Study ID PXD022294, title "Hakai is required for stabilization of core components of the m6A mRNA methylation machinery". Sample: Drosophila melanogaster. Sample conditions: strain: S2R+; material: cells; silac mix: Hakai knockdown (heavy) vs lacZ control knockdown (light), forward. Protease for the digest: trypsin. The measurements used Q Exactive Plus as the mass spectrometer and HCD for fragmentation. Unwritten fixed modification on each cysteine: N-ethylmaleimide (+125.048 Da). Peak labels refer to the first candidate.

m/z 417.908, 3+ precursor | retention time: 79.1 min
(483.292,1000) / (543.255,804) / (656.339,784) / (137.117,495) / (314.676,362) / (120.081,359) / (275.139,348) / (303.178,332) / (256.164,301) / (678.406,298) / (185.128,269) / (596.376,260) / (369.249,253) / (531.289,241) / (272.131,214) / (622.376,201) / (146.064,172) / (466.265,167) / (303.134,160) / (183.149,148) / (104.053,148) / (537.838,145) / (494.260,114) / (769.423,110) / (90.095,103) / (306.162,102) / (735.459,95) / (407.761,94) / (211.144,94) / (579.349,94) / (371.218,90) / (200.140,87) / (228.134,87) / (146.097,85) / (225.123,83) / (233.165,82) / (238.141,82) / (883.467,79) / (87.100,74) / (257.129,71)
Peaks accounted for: 120.081 -> imm F | 185.128 -> y1 | 200.140 -> int LN-CO | 228.134 -> int LN | 256.164 -> y2 | 272.131 -> b4(2+) | 369.249 -> y3 | 466.265 -> y4-NH3 | 483.292 -> y4 | 543.255 -> b4 | 579.349 -> y5-NH3 | 596.376 -> y5 | 656.339 -> b5 | 769.423 -> b6 | 883.467 -> b7
Rank 1: FR(+10)NDLLNIAR(+10) (firm)
Modified residues: a heavy SILAC label on R2 and a heavy SILAC label on R10 | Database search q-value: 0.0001 | Source protein: T-complex protein 1 subunit beta (CCT2, Q9W392) | Position in protein: 155-164 | Taxon: Drosophila melanogaster | Neutral mass: 1250.702 Da